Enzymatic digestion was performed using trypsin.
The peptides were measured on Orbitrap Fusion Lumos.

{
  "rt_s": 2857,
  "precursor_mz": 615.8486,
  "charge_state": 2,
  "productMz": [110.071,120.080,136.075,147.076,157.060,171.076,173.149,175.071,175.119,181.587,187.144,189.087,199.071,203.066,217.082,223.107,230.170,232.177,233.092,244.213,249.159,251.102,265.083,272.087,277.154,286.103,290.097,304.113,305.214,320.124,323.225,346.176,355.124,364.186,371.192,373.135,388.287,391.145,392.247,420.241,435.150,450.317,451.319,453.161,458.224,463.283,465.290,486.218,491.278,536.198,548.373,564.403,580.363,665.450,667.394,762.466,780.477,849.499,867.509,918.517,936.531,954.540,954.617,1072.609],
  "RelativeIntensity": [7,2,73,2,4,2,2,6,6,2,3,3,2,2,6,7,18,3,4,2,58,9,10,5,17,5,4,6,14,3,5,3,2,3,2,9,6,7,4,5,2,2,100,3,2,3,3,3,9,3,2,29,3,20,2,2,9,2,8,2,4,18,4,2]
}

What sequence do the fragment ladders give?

The 2+ precursor ion, m/z 615.8486, has neutral mass 1229.683 Da.

From a start of water plus a proton (19.018), the y ions read from the C-terminal end:
y1 451.319: +432.301 = K(+304.21)
y2 564.403: +113.084 = L/I
y3 665.450: +101.047 = T
y4 780.477: +115.027 = D
y5 867.509: +87.032 = S
y6 954.540: +87.031 = S
From: last y ion; to: whole peptide (MH+); difference: 276.15 = tentatively L/I + Y, order unknown

b ladder (N-terminus first), start = proton (1.007):
b2 277.154: +276.147 = tentatively L/I + Y, order unknown
b3 364.186: +87.032 = S

Together the steps give {276.147}SSDTLK(+304.21), with each open stretch written as its mass. Any L could be I.

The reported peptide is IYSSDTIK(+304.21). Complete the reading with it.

276.147 Da is IY, whose residues add up to 276.147.
Total: 1229.683 Da calculated, 1229.683 Da from the precursor.

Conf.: confident, 99%
Fragment ions:
mz,ion
451.319,y1
136.075,Y immonium
249.159,a2
564.403,y2
665.450,y3
954.540,y6
277.154,b2
305.214,tag ion
251.102,int. YS
780.477,y4
867.509,y5
223.107,int. YS-CO
391.145,int. SSDT
217.082,int. DT
304.113,int. SDT
175.071,int. SS
272.087,int. SSD-H2O
286.103,int. SDT-H2O
936.531,y6-H2O
233.092,int. YS-H2O
157.060,int. SS-H2O
290.097,int. SSD
346.176,b3-H2O
189.087,int. DT-CO
364.186,b3
453.161,int. YSSD
849.499,y5-H2O
762.466,y4-H2O
147.076,int. SS-CO
203.066,int. SD
199.071,int. DT-H2O